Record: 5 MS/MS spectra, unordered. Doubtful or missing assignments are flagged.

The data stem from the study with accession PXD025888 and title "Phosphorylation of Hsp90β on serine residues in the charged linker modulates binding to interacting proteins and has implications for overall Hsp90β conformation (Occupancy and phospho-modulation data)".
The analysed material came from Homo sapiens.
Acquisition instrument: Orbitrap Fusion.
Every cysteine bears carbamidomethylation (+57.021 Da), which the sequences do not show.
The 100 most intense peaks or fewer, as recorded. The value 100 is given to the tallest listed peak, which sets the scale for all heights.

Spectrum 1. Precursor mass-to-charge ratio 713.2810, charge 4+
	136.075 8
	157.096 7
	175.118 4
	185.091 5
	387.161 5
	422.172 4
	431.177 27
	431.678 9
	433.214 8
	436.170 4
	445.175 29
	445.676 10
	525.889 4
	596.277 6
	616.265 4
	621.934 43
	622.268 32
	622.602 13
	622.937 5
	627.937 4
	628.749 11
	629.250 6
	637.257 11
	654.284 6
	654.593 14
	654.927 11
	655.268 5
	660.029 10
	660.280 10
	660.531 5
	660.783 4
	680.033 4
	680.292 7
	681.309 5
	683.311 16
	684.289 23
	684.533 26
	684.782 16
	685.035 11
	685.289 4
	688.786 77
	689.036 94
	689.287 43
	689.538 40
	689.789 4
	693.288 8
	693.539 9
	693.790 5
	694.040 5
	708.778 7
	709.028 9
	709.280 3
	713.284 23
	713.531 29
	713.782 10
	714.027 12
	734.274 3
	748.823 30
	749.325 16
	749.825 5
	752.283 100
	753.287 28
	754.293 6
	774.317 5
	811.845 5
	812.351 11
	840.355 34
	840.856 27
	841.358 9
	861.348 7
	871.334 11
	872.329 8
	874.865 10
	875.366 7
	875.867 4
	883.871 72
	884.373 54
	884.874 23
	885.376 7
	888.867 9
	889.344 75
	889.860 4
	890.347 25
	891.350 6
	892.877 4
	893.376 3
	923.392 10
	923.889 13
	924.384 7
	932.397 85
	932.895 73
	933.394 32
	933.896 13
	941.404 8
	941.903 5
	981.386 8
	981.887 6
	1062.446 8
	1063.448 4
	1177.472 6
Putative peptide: DRDYSDHPSGGS(ph)YRDSYESYGNSR [0.98]
Annotated peaks:
136.075	imm. Y
157.096	int(PS-28)
175.118	y1
185.091	int(PS)
387.161	b3
422.172	int(SYGN)
433.214	y4
436.170	b7-18^2+
445.175	b7^2+
445.676	b7^2+ M+1
596.277	y5
628.749	b12-98^2+
629.250	b12-98^2+ M+1
637.257	b5
654.593	y17^3+
654.927	y17^3+ M+1
655.268	y17^3+ M+2
683.311	y6
684.533	y23^4+
684.782	y23^4+ M+1
685.035	y23^4+ M+2
685.289	y23^4+ M+3
688.786	precursor-98^4+
689.036	precursor-98^4+ M+1
689.287	precursor-98^4+ M+2
689.538	precursor-98^4+ M+3
708.778	precursor-18^4+
709.028	precursor-17^4+
709.280	precursor-17^4+ M+1
713.284	precursor^4+
713.531	precursor^4+ M+1
713.782	precursor^4+ M+2
714.027	precursor^4+ M+3
734.274	b6-18
748.823	y12^2+
749.325	y12^2+ M+1
749.825	y12^2+ M+2
752.283	b6
753.287	b6 M+1
754.293	b6 M+2
811.845	y14-98^2+
812.351	y7
840.355	y15-98^2+
840.856	y15-98^2+ M+1
841.358	y15-98^2+ M+2
861.348	a7
871.334	b7-18
872.329	b7-18 M+1
883.871	y16-98^2+
884.373	y16-98^2+ M+1
884.874	y16-98^2+ M+2
885.376	y16-98^2+ M+3
889.344	b7
890.347	b7 M+1
891.350	b7 M+2
932.397	y17-98^2+
932.895	y17-98^2+ M+1
933.394	y17-98^2+ M+2
933.896	y17-98^2+ M+3
981.386	y17^2+
981.887	y17^2+ M+1
1062.446	y9
1063.448	y9 M+1
1177.472	y10

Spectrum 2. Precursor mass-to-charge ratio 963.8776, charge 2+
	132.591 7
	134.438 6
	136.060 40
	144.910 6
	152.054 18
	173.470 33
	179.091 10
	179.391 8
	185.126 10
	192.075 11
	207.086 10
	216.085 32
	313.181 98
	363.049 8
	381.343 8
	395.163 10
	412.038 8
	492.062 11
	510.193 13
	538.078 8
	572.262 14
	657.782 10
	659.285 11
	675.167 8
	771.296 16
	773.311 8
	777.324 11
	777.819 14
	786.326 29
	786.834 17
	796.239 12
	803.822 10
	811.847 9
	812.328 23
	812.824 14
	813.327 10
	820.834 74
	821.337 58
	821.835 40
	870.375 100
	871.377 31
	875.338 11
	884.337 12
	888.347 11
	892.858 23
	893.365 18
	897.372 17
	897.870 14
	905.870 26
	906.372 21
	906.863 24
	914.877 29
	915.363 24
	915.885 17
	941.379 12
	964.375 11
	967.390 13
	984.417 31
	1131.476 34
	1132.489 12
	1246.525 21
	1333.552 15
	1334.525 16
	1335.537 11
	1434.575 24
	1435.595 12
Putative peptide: STS(ph)HTSDFNPNSGSDQR(+10) [0.45]; S(ph)TSHTSDFNPNSGSDQR(+10) [0.45]; ST(ph)SHTSDFNPNSGSDQR(+10) [0.05]
Positional isomers that this scan does not fully resolve.
Annotated peaks, assuming the first:
185.126	y1
313.181	y2
395.163	b4-98
572.262	y5
657.782	b13-98^2+
659.285	y6
773.311	y7
777.324	y14-18^2+
777.819	y14-17^2+
786.326	y14^2+
786.834	y14^2+ M+1
796.239	b7
820.834	y15-98^2+
821.337	y15-98^2+ M+1
821.835	y15-98^2+ M+2
870.375	y8
871.377	y8 M+1
914.877	precursor-98^2+
967.390	y9-17
984.417	y9
1131.476	y10
1132.489	y10 M+1
1246.525	y11
1333.552	y12
1434.575	y13
1435.595	y13 M+1

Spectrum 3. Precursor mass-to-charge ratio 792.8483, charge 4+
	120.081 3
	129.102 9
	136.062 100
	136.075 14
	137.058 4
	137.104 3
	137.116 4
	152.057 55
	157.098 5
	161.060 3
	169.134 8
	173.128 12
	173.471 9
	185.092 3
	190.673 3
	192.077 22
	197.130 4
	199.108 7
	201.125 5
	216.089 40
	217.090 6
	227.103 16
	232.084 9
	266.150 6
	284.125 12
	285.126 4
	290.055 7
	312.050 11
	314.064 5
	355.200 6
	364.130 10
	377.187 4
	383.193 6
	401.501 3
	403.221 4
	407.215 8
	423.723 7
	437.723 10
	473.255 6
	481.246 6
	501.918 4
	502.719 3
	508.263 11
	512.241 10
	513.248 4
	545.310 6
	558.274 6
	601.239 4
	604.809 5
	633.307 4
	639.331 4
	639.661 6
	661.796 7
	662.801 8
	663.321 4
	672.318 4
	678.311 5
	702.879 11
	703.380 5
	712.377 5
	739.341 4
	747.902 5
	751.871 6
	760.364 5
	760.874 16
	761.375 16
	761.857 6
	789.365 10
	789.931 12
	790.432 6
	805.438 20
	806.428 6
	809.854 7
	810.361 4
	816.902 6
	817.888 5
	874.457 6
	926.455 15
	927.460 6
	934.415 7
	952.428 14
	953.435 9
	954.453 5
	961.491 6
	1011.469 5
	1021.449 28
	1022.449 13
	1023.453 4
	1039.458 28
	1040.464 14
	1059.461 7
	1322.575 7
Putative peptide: SLGYHGSSYSPEGVEPVS(ph)PVSS(ph)PSLTHDK(+8) [0.95]
Annotated peaks:
136.075	imm. Y
137.116	y1-18
173.128	a2
201.125	b2
284.125	int(PEG)
285.126	int(PEG) M+1
364.130	int(PVS(ph))
383.193	int(PEGV)
403.221	y7^2+
407.215	y3
437.723	y8-98^2+
481.246	y9-98^2+
508.263	y4
512.241	int(PEGVE)
513.248	int(PEGVE) M+1
558.274	b5
661.796	b13^2+
662.801	y12-98^2+
678.311	y18^3+
760.874	y14-98^2+
761.375	a8
789.365	b8
805.438	y7
806.428	y7 M+1
809.854	y14^2+
810.361	y14^2+ M+1
874.457	y8-98
934.415	b9-18
952.428	b9
953.435	b9 M+1
954.453	b9 M+2
961.491	y9-98
1011.469	a10
1021.449	b10-18
1022.449	b10-18 M+1
1023.453	b10-18 M+2
1039.458	b10
1040.464	b10 M+1
1059.461	y9
1322.575	b13

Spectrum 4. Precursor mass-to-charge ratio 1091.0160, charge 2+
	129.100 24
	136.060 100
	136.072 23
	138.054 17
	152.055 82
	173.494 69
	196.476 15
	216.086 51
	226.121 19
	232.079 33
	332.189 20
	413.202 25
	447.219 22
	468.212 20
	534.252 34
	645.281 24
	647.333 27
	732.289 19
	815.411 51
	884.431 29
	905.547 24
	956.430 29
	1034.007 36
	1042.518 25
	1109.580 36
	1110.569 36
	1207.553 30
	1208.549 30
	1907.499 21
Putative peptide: no confident match

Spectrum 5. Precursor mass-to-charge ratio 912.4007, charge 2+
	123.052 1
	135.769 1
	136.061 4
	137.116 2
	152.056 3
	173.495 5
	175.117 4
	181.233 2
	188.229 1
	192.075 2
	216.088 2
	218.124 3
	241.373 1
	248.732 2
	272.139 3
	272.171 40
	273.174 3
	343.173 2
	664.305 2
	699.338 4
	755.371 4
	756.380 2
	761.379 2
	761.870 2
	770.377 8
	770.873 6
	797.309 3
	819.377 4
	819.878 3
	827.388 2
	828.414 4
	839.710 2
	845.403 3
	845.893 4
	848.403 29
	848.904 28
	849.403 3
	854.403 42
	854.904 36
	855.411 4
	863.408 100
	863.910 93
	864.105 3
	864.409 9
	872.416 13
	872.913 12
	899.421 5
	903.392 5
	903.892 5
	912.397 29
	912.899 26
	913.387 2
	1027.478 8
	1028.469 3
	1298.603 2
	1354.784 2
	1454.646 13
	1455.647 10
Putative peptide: ADREVQAEQPSSSS(ph)PR [0.95]
Annotated peaks:
175.117	y1
272.139	int(DR)
272.171	y2
273.174	y2 M+1
343.173	b3
699.338	b6
770.377	b7
797.309	y7
819.377	y14^2+
819.878	y14^2+ M+1
827.388	y8-98
863.408	precursor-98^2+
863.910	precursor-98^2+ M+1
864.409	precursor-98^2+ M+2
899.421	b8
903.392	precursor-18^2+
903.892	precursor-18^2+ M+1
912.397	precursor^2+
912.899	precursor^2+ M+1
913.387	precursor^2+ M+2
1027.478	b9
1028.469	b9 M+1
1298.603	b12
1454.646	b14-98
1455.647	b14-98 M+1